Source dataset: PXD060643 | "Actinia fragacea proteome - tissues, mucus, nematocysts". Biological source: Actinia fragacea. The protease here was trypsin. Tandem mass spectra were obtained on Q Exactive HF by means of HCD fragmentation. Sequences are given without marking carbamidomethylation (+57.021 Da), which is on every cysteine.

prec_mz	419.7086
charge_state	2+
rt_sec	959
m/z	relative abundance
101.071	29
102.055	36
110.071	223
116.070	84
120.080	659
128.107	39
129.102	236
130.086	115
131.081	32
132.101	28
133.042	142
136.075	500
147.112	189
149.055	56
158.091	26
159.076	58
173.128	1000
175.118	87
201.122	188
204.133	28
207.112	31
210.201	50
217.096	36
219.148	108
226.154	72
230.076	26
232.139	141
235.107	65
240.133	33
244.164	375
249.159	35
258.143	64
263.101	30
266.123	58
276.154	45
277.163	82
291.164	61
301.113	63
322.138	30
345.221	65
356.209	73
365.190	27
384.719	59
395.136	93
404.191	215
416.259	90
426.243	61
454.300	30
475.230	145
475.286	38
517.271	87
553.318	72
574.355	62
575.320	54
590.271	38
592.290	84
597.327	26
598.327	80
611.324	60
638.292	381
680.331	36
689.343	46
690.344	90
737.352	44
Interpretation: SLYACPK 0.85
Modifications: only the fixed ones | Molecular formula: C37H59N9O11S | Precursor error: -3.4 ppm | Intensity explained: 52% | Bonds covered: 5 of 6 | Precursor neutral mass: 837.403 Da | Residues the ladder does not order: S1-L2
Assignments: y1-H2O (129.102), y1-NH3 (130.086), immonium C(cam) (133.042), immonium Y (136.075), y1 (147.112), a2 (173.128), b2 (201.122), int. YA-CO (207.112), y2-H2O (226.154), int. YA (235.107), y2 (244.164), int. YAC (395.136), y3 (404.191), y4 (475.230), y5 (638.292)